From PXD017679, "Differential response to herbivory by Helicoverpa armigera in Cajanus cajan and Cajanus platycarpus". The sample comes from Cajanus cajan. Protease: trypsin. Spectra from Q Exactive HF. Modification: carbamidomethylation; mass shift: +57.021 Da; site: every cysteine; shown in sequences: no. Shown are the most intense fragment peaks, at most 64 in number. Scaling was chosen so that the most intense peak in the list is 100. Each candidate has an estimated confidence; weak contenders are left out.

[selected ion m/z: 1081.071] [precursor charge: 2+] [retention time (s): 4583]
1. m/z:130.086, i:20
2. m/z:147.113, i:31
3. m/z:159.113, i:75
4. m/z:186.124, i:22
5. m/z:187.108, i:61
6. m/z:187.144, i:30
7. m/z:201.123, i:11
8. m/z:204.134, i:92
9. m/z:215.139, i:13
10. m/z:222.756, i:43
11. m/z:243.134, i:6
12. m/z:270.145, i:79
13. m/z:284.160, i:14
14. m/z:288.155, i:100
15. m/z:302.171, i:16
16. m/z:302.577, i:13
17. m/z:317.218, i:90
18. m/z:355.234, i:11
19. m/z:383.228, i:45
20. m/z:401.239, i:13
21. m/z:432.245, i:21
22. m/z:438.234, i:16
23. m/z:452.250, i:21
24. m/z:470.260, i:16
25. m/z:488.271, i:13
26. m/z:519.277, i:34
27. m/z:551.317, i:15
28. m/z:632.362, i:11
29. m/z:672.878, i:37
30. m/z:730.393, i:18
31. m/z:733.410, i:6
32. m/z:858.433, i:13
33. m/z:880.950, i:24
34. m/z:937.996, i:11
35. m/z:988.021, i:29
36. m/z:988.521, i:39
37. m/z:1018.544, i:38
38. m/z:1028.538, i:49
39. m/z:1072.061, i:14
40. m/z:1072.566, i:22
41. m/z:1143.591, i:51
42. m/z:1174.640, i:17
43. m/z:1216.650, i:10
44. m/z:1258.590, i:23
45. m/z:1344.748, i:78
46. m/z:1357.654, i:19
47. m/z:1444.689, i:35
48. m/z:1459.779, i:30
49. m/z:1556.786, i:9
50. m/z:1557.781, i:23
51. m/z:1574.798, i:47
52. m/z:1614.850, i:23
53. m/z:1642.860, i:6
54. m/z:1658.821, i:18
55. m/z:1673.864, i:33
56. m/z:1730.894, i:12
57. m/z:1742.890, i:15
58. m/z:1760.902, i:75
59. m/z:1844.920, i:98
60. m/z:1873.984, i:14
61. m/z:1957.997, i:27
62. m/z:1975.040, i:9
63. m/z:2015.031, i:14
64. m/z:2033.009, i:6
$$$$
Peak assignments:
147.11 y1 +K
204.13 y2 +G
317.22 y3 +L
432.25 y4 +D
519.28 y5 +S
632.36 y6 +L
733.41 y7 +T
1018.54 y10 +PST
1174.64 y11 +R
1344.75 y13 +GI
672.88 y13^2+
1459.78 y14 +D
730.39 y14^2+
1574.80 y15 +D
1673.86 y16 +V
1760.90 y17 +S
880.95 y17^2+
1873.98 y18 +I
1975.04 y19 +T
988.02 y19^2+
187.11 b2 +SV
288.16 b3 +T
401.24 b4 +I
488.27 b5 +S
1143.59 b11
1642.86 b16
1844.92 b18 +SD
1958.00 b19 +L
2015.03 b20 +G
130.09 y1-NH3
186.12 y2-H2O
1556.79 y15-H2O
1557.78 y15-NH3
1742.89 y17-H2O
270.15 b3-H2O
383.23 b4-H2O
470.26 b5-H2O
159.11 a2
1072.06 parent-H2O^2+
1072.57 parent-NH3^2+
187.14 TI-CO internal
201.12 VT internal
215.14 TI internal
284.16 TIS-H2O internal
302.17 TIS internal
988.52 y19^2+ M+1
Shortlist:
1) SVTISVDDGIRPSTTLSDLGK: almost certain
Modifications: none
Formula: C91H157N25O35
Theoretical neutral mass: 2160.1274 Da
Intensity explained: 82%
Cleavages seen: 16 of 20
Protein: acetyl-CoA C-acyltransferase (KK1_027377, A0A151S7N8)
Species: Cajanus cajan
Residues the ladder does not order: S1-V2, G9-I10, P12-T14